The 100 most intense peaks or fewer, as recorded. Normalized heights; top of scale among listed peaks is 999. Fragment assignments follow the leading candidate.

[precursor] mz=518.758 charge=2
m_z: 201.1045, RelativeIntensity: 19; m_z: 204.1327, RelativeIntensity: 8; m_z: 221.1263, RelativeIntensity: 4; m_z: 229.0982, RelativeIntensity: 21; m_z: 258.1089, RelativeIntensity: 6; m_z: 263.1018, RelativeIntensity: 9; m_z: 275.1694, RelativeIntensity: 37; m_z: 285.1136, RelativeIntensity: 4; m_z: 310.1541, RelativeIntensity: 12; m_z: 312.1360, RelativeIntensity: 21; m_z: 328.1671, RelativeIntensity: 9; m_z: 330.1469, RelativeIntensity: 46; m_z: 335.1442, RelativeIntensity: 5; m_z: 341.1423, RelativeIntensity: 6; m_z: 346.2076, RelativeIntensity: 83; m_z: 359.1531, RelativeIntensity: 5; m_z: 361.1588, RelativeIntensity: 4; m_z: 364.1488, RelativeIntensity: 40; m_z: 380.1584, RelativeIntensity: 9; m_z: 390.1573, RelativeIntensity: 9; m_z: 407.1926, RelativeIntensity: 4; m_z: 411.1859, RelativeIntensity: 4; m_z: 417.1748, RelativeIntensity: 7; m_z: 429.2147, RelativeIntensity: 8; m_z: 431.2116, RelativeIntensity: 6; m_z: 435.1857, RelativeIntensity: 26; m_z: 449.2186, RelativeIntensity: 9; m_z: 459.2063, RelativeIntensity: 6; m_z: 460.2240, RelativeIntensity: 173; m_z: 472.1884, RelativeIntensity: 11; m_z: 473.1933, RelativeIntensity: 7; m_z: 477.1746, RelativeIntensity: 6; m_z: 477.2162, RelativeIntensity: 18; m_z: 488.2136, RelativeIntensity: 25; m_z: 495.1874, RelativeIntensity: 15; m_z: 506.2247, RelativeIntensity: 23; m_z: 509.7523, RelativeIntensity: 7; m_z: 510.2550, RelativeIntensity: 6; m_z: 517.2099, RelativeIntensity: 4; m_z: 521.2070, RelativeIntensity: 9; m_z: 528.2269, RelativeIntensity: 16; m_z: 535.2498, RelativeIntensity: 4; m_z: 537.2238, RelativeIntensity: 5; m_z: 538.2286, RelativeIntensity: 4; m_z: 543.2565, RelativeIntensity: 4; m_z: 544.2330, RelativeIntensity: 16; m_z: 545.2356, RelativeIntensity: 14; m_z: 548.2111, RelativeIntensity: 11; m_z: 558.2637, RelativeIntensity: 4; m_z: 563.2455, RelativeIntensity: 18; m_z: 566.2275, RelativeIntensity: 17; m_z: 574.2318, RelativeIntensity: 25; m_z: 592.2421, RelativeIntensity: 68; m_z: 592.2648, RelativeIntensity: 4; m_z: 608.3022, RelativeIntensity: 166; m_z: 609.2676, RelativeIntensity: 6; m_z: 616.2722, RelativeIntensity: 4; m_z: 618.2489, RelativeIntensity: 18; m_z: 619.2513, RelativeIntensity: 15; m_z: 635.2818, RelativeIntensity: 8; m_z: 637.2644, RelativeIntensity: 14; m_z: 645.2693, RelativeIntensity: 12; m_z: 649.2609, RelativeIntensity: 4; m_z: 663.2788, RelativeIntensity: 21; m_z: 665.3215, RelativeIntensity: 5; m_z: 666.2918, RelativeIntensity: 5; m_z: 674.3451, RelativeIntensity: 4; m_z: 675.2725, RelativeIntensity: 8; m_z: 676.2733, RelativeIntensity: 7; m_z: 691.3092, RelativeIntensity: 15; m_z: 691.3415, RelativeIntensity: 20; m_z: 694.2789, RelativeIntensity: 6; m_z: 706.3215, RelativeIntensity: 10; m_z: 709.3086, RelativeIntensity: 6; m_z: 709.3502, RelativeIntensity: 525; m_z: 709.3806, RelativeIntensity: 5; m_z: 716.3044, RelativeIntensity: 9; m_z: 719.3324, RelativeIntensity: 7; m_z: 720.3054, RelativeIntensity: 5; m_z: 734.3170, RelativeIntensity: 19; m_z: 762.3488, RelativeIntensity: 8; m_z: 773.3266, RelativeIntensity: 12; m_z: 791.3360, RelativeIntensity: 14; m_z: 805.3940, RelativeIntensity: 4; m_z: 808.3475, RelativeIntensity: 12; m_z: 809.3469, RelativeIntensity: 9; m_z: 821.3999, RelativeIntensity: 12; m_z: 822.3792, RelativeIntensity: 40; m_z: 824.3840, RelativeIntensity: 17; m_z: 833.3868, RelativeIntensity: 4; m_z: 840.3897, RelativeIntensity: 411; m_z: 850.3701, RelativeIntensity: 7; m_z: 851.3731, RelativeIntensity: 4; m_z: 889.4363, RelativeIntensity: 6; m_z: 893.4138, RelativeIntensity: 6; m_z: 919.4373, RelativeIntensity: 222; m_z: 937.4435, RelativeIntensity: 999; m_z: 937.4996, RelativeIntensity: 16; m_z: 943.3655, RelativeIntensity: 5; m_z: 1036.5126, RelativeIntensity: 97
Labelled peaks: y2 +GK 204.1327, y3 +A 275.1694, y4 +A 346.2076, y6 +FD 608.3022, y7 +T 709.3502, y8 +M 840.3897, y9 +P 937.4435, b3 +VPM 328.1671, b4 +T 429.2147, b6 +FD 691.3092, b7 +A 762.3488, b8 +A 833.3868, y7-18 691.3415, y8-18 822.3792, y9-18 919.4373, y9-18(2+) 460.2240, b3-18 310.1541, a8 805.3940, parent-18(2+) 509.7523, parent 1036.5126, int(PM-28) 201.1045, int(PM) 229.0982, int(DAA) 258.1089, int(FD) 263.1018, int(PMT-18) 312.1360, int(PMT) 330.1469, int(TFD) 364.1488, int(TFDA) 435.1857, int(PMTF) 477.2162, int(MTFD) 495.1874, int(PMTFD) 592.2421, int(PMTFDA) 663.2788, parent-18(2+)+i 510.2550
Sequence: VPMTFDAAGK
How sure: 0.99
Theoretical neutral mass: 1035.5059 Da; Intensity explained: 84%; Cleavages seen: 7 of 9; Protein's organism: Caulobacter vibrioides; Precursor neutral mass: 1035.501 Da

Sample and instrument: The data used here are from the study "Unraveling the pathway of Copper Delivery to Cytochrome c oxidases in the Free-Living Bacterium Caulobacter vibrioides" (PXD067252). The sample under study is from Caulobacter vibrioides NA1000. The digesting enzyme was trypsin. Instrument = timsTOF Pro.